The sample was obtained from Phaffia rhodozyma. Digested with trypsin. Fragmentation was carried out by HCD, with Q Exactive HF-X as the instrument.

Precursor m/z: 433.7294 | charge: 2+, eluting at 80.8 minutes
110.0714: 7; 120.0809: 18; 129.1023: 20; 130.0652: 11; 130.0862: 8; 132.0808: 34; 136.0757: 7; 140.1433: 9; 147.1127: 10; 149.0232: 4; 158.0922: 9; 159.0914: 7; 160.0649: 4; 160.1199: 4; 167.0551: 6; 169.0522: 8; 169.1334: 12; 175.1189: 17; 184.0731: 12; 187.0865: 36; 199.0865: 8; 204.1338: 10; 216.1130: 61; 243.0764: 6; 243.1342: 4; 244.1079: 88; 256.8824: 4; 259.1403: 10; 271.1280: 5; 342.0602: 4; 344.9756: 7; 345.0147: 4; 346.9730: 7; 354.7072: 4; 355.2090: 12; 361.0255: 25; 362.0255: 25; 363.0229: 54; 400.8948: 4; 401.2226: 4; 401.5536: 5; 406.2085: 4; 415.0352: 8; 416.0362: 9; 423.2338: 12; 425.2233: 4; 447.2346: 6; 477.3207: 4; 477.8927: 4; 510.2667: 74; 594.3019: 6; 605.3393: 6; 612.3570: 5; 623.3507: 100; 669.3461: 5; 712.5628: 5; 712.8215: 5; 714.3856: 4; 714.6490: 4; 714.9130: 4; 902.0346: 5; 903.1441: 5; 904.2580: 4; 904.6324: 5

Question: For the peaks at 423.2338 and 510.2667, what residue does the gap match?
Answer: The distance between the peaks is 87.0329, which fits the residue mass of serine (S), 87.0320.

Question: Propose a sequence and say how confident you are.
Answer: GWLSFTR (almost certain)

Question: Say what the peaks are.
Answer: 175.1189 -> y1, 423.2338 -> y3, 510.2667 -> y4, 623.3507 -> y5, 244.1079 -> b2, 158.0922 -> y1-NH3, 259.1403 -> y2-NH3, 406.2085 -> y3-NH3, 605.3393 -> y5-H2O, 216.1130 -> a2, 120.0809 -> imm F, 159.0914 -> imm W

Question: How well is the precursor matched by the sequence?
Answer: Calculated m/z 433.7296 implies an error of -0.4 ppm.

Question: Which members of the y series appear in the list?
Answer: y1, y3, y4 and y5.

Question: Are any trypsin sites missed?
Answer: No.